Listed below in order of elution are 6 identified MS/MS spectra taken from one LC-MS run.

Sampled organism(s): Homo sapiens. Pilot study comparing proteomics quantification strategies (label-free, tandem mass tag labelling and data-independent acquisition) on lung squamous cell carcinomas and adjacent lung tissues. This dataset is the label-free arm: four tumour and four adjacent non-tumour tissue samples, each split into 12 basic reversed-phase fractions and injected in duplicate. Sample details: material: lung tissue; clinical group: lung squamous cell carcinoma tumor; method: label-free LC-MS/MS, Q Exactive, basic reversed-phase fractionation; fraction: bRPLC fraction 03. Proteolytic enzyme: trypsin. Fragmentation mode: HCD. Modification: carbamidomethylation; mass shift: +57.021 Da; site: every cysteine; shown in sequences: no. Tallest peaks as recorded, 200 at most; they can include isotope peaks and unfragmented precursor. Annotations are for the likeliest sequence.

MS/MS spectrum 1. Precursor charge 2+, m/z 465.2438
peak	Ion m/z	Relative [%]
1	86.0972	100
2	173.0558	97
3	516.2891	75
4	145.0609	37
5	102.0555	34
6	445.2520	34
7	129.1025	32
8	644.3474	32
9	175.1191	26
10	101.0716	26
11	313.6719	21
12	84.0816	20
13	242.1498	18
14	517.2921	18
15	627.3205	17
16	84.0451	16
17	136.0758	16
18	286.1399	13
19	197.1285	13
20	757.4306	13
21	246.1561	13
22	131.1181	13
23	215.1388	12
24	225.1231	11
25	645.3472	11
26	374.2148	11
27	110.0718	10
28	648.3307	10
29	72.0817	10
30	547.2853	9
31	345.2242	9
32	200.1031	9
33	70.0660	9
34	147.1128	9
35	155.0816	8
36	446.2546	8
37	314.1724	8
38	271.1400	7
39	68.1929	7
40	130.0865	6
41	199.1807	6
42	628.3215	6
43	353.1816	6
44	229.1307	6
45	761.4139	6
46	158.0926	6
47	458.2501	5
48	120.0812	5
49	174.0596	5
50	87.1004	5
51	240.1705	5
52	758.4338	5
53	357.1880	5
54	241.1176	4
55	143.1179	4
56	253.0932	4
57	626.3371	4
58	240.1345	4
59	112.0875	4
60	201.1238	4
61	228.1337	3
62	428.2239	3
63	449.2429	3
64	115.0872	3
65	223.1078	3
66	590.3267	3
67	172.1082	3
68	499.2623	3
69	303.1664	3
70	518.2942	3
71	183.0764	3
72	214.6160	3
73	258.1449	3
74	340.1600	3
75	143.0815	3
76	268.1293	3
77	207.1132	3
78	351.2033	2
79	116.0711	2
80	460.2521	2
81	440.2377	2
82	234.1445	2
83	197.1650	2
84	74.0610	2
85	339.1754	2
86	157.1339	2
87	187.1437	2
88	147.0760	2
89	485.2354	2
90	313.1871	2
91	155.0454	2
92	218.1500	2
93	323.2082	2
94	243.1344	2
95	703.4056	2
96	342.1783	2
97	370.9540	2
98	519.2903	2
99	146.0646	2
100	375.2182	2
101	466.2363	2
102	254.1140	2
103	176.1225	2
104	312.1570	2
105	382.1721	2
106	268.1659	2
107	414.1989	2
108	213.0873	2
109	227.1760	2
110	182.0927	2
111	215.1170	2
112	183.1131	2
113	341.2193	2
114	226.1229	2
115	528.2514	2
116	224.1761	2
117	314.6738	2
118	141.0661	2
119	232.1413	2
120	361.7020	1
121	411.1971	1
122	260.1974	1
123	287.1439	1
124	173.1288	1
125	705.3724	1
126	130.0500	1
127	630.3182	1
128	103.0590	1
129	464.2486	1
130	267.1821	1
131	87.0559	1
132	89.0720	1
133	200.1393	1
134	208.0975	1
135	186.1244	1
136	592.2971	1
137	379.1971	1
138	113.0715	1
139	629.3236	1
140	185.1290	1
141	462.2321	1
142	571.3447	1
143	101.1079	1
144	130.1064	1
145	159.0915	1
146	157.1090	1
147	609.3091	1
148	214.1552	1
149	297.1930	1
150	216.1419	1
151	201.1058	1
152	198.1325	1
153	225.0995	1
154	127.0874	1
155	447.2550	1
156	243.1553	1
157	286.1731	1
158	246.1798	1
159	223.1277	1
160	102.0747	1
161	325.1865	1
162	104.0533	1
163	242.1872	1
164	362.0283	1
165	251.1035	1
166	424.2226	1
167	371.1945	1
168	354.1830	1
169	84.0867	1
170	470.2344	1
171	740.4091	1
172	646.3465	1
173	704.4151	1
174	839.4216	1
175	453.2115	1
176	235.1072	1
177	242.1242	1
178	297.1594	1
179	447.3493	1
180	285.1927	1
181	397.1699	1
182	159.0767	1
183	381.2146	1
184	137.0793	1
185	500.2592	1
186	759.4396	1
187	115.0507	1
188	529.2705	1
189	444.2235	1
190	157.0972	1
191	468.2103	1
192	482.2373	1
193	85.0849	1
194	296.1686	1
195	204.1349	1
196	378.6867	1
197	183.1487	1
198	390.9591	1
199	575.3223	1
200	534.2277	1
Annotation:
y1 +R 175.1191
y2 +A 246.1561
y3 +Q 374.2148
y4 +A 445.2520
y4^2 223.1277
y5 +A 516.2891
y6 +Q 644.3474
y7 +L 757.4306
b1 +(carb)-E 173.0558
b2 +L 286.1399
b3 +Q 414.1989
b4 +A 485.2354
y1-18 157.1090
y1-17 158.0926
y2-17 229.1307
y3-17 357.1880
y4-17 428.2239
y4-17^2 214.6160
y5-17 499.2623
y6-17 627.3205
y7-17 740.4091
b2-18 268.1293
b3-17 397.1699
b4-17 468.2103
a1 145.0609
a2 258.1449
int(AA-28) 115.0872
int(AA) 143.0815
int(QA-28) 172.1082
int(QA) 200.1031
int(LQ-28) 214.1552
int(LQ) 242.1498
int(QAA) 271.1400
int(LQA) 313.1871
int(AAQA) 342.1783
imm. E-18 84.0451
imm. L/I 86.0972
imm. Q 101.0716
imm. E 102.0555
imm. R-17 112.0875
imm. L/I iso1 87.1004
imm. Q iso1 102.0747
imm. E iso1 103.0590
a1 iso1 146.0646
b1 iso1 174.0596
y1 iso1 176.1225
int(QA) iso1 201.1058
y4-17^2 iso1 215.1170
int(LQ) iso1 243.1553
b2 iso1 287.1439
y3 iso1 375.2182
y4 iso1 446.2546
y4 iso2 447.2550
y5 iso1 517.2921
y5 iso2 518.2942
y6-17 iso1 628.3215
y6-17 iso2 629.3236
y6 iso1 645.3472
y6 iso2 646.3465
y7 iso1 758.4338
y7 iso2 759.4396
Plausible peptides: {"(carb)-ELQAAQAR": "very strong, 99%"}
Mass error: +0.4 ppm; Observed mass: 928.473 Da

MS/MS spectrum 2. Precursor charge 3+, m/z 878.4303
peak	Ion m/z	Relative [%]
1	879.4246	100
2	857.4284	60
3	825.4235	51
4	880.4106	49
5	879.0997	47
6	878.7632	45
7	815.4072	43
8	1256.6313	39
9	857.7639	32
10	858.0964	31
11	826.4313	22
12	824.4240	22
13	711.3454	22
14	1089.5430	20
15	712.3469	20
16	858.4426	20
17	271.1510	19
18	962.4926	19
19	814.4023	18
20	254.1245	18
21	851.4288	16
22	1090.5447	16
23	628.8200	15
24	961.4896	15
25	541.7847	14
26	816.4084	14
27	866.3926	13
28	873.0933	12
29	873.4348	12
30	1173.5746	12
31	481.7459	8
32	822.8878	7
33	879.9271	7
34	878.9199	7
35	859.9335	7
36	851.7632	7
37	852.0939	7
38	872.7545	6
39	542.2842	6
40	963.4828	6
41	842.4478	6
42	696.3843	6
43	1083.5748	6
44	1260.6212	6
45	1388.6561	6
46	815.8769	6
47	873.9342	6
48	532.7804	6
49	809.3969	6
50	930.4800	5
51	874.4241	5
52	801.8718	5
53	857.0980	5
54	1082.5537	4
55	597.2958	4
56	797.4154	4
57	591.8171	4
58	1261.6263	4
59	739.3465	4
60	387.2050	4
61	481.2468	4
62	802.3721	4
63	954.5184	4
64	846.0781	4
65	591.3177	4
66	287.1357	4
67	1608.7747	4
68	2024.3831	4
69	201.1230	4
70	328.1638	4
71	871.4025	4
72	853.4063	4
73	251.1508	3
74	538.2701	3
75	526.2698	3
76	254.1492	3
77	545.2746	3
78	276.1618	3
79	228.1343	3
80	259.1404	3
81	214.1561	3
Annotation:
y2 +TR 276.1618
y4 +YS 526.2698
y5 +A 597.2958
y6 +N 711.3454
y7 +L 824.4240
y8 +H 961.4896
y8^2 481.2468
y10 +GA 1089.5430
y10^2 545.2746
b2 +NR 271.1510
b7 696.3843
b8 +E 825.4235
b10 +KE 1082.5537
b10^2 541.7847
b11^2 +V 591.3177
y2-17 259.1404
y13-64 1388.6561
y22-17^2 1173.5746
b2-17 254.1245
b10-18^2 532.7804
p-64^3 857.0980
p-17^3 872.7545
b10^2 iso1 542.2842
b11^2 iso1 591.8171
y6 iso1 712.3469
b8 iso1 826.4313
p-17^3 iso1 873.0933
p-17^3 iso2 873.4348
y10 iso1 1090.5447
Plausible peptides: {"NRPGSALEKEVESM(ox)GAHLNAYSTR": "very strong, 99%"}
Mass error: +1.0 ppm; Taxon: Homo sapiens; Observed mass: 2632.269 Da

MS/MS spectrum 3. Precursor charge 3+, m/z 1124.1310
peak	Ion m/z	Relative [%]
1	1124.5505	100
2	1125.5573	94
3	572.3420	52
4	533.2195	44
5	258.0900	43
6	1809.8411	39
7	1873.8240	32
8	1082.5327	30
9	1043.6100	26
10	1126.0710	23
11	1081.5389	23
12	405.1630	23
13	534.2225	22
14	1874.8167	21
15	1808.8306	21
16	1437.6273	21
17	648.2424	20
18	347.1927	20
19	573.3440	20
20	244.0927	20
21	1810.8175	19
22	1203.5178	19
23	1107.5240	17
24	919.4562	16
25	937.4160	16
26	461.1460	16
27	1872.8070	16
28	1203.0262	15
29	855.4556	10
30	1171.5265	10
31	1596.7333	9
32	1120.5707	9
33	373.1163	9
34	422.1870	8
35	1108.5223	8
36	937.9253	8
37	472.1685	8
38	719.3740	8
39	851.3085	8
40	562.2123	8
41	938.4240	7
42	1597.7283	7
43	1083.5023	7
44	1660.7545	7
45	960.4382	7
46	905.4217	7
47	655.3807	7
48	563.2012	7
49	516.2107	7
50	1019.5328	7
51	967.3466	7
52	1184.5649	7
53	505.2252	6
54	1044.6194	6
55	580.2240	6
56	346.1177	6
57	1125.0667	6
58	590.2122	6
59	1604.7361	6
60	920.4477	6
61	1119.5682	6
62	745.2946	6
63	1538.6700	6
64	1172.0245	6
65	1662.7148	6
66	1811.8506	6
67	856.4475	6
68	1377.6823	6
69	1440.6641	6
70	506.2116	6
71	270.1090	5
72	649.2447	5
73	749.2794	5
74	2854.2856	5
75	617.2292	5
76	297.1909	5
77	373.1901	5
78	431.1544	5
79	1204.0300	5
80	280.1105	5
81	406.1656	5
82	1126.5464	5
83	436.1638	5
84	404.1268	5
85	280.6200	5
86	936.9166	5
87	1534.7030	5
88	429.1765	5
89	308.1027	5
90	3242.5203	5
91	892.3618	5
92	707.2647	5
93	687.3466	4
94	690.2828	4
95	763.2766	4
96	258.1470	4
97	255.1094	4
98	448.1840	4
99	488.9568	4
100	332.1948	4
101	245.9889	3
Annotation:
y3 +AEK 347.1927
y5 +PK 572.3420
y6 +M(ox) 719.3740
y8 +AE 919.4562
y9 +Y 1082.5327
y12 +EQT 1440.6641
y14 +GY 1660.7545
y16 +PD 1872.8070
y16^2 936.9166
y20^2 1203.0262
b3 +GCQ 346.1177
b4 +D 461.1460
b7 +FGW 851.3085
y2-18 258.1470
y6-64 655.3807
y8-64 855.4556
y10-64 1119.5682
y16-64 1808.8306
b5-18 590.2122
int(PDG) 270.1090
int(PKA) 297.1909
int(DPC) 373.1163
int(FQP) 373.1901
int(CQD) 404.1268
int(CFQ) 436.1638
int(QDFG) 448.1840
int(PCFQ) 533.2195
int(PDGYE) 562.2123
int(PCFQPD) 745.2946
int(PCFQ) iso1 534.2225
y5 iso1 573.3440
y20^2 iso1 1203.5178
y20^2 iso2 1204.0300
y16-64 iso1 1809.8411
y16 iso1 1873.8240
y16 iso2 1874.8167
Plausible peptides: {"GCQDFGWDPCFQPDGYEQTYAEM(ox)PKAEK": "strong, 90%"}
Mass error: +0.7 ppm; Taxon: Homo sapiens; Observed mass: 3369.371 Da

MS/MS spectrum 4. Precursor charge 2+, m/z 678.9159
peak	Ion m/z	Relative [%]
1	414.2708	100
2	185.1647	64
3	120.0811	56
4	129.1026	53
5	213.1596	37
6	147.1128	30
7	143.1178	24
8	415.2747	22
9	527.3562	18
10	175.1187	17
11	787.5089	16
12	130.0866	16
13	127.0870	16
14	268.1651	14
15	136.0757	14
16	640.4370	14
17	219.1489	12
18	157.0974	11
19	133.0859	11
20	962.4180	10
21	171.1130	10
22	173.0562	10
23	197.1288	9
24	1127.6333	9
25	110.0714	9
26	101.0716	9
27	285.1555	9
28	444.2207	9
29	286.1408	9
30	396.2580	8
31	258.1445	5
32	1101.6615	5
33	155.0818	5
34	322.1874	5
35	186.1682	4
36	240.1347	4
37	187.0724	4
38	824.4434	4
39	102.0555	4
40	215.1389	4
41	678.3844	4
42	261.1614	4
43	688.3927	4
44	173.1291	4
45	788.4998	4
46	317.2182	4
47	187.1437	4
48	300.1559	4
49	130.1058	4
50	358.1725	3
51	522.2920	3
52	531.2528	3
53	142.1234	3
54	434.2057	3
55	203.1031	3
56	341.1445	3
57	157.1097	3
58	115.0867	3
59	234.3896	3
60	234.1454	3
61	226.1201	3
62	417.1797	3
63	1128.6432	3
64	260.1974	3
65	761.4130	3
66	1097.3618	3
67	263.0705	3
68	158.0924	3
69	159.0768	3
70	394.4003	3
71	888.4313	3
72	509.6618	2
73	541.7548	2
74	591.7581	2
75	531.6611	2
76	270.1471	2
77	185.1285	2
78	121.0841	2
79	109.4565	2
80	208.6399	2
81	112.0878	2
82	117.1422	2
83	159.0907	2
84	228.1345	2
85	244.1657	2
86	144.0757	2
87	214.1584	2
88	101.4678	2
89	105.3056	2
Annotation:
y1 +K 147.1128
y2 +L 260.1974
y3 +G 317.2182
y4 +P 414.2708
y5 +I 527.3562
y6 +I 640.4370
y7 +F 787.5089
y10 +ADK 1101.6615
y1-18 129.1026
y1-17 130.0866
y4-18 396.2580
a1 115.0867
int(IPG) 268.1651
int(LAD) 300.1559
imm. F 120.0811
imm. F iso1 121.0841
y1-18 iso1 130.1058
y4 iso1 415.2747
Plausible peptides: {"(carb)-VLADKFIIPGLK": "very strong, 98%"}
Mass error: -0.3 ppm; Taxon: Homo sapiens; Observed mass: 1355.817 Da

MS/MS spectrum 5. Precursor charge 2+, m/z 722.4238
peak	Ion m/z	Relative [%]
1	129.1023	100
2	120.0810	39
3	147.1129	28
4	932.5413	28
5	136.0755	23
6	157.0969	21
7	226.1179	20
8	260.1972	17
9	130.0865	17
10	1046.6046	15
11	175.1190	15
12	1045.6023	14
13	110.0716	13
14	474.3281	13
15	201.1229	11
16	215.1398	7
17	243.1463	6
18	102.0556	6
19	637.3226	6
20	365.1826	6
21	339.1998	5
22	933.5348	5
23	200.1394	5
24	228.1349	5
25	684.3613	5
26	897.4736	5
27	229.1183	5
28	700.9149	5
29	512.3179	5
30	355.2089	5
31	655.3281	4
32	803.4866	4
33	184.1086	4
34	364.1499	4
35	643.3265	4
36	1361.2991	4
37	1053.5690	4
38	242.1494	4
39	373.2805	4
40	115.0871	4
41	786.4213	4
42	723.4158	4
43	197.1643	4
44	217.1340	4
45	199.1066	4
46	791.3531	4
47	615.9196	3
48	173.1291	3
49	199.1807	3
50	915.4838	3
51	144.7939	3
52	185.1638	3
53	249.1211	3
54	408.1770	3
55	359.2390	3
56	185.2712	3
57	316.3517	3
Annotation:
y1 +K 147.1129
y2 +I 260.1972
y3 +L 373.2805
y4 +T 474.3281
y7 +DTI 803.4866
b1 +(carb)-L 157.0969
b4 +NKL 512.3179
y1-17 130.0865
a1 129.1023
a2 243.1463
int(TI) 215.1398
imm. E 102.0556
Plausible peptides: {"(carb)-LNKLEDTITLIK": "very strong, 99%"}
Mass error: -1.0 ppm; Taxon: Homo sapiens; Observed mass: 1442.833 Da

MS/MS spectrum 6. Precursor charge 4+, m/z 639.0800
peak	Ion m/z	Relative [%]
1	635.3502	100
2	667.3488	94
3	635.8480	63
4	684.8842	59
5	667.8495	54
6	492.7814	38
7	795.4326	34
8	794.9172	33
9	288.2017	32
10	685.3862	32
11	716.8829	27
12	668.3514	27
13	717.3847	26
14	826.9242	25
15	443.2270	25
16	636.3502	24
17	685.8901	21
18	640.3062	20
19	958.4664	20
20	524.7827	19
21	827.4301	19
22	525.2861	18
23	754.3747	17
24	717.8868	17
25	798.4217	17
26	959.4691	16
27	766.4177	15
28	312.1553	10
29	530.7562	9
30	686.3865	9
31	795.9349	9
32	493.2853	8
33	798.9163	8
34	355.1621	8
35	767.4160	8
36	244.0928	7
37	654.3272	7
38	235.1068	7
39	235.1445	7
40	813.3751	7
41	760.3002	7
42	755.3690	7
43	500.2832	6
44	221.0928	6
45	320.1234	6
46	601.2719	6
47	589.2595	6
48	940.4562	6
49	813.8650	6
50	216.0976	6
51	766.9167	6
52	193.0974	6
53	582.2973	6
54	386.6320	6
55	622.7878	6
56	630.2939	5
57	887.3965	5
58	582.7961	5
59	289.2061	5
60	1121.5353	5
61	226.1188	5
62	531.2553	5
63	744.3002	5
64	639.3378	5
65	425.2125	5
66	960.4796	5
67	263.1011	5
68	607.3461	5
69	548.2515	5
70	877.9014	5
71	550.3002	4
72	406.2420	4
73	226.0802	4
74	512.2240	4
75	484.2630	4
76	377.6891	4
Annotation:
y8^2 524.7827
y9^2 +D 582.2973
y11^2 +GI 667.3488
y12^2 +V 716.8829
y13^2 +Y 798.4217
y14^2 +G 826.9242
b2 +NE 244.0928
b4 +KA 443.2270
b7 +PVD 754.3747
b7^2 377.6891
b9 +FG 958.4664
b10 +Y 1121.5353
y8-64^2 492.7814
y9-64^2 550.3002
y11-64^2 635.3502
y12-64^2 684.8842
y13-64^2 766.4177
b2-18 226.0802
b3-17 355.1621
b4-18 425.2125
b9-18 940.4562
a2 216.0976
int(PVD) 312.1553
int(DFG) 320.1234
y8-64^2 iso1 493.2853
y8^2 iso1 525.2861
y9^2 iso1 582.7961
y11-64^2 iso1 635.8480
y11-64^2 iso2 636.3502
y11^2 iso1 667.8495
y11^2 iso2 668.3514
y12-64^2 iso1 685.3862
y12-64^2 iso2 685.8901
y12-64^2 iso3 686.3865
y12^2 iso1 717.3847
y12^2 iso2 717.8868
y13-64^2 iso1 766.9167
y13-64^2 iso2 767.4160
y13^2 iso1 798.9163
y14^2 iso1 827.4301
b9 iso1 959.4691
b9 iso2 960.4796
Plausible peptides: {"NEKAPVDFGYVGIDSILEQM(ox)RR": "strong, 90%"}
Mass error: +8.4 ppm; Taxon: Homo sapiens; Observed mass: 2552.291 Da